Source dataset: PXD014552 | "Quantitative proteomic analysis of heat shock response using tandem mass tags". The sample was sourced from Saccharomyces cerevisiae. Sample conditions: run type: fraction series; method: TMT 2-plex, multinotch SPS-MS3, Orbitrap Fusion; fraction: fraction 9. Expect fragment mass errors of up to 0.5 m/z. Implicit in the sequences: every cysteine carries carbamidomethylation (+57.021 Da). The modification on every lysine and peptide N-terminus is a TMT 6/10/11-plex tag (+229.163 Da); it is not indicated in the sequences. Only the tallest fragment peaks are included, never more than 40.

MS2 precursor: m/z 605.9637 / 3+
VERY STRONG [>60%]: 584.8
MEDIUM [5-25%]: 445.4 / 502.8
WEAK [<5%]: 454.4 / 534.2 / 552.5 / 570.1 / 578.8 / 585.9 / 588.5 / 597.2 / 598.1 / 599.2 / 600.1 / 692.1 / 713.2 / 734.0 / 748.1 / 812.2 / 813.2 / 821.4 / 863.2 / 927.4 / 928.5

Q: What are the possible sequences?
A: RAESTDDVDYIM(+15.99)R - firm

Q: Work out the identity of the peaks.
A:
ion	m/z
b6++	445.4
b7++	502.8
b8++	552.5
y4+	598.1
y4+ isotope	599.2
precursor-H2O+++	600.1
b11++	748.1
y6+	812.2
y6+ isotope	813.2
y7+	927.4
y7+ isotope	928.5